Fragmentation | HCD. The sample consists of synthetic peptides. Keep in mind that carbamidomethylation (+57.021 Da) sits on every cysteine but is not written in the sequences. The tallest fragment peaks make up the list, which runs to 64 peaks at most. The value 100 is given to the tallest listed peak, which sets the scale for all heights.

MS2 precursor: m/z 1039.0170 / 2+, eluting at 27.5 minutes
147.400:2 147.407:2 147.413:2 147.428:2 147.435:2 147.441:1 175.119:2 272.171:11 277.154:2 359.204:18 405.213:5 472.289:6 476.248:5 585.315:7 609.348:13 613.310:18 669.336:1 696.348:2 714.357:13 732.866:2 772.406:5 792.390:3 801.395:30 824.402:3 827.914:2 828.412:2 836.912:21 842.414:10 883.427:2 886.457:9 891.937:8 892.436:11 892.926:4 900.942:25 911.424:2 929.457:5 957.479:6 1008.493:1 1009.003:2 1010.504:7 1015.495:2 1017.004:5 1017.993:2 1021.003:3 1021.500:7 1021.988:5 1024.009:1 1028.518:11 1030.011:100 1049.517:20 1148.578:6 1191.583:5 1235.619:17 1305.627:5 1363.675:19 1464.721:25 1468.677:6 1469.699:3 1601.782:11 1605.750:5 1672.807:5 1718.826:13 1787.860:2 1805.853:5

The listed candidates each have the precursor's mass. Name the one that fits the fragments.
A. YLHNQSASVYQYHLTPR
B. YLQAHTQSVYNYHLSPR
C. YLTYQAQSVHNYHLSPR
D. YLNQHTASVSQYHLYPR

B: YLQAHTQSVYNYHLSPR.

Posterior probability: 99%
Assignments: 175.119 y1, 272.171 y2, 277.154 b2, 359.204 y3, 405.213 b3, 472.289 y4, 476.248 b4, 585.315 a5, 609.348 y5, 613.310 b5, 696.348 b6-H2O, 714.357 b6, 732.866 y12^2, 772.406 y6, 792.390 y13-H2O^2, 801.395 y13^2, 824.402 b7-H2O, 827.914 y14-H2O^2, 828.412 y14-H2O^2 isotope, 836.912 y14^2, 842.414 b7, 886.457 y7, 891.937 y15-H2O^2, 892.436 y15-NH3^2, 900.942 y15^2, 929.457 b8, 957.479 y16^2, 1010.504 b9-H2O, 1028.518 b9, 1030.011 precursor-H2O^2, 1049.517 y8, 1148.578 y9, 1191.583 b10, 1235.619 y10, 1305.627 b11, 1363.675 y11, 1464.721 y12, 1468.677 b12, 1601.782 y13, 1605.750 b13, 1672.807 y14, 1718.826 b14, 1787.860 b15-H2O, 1805.853 b15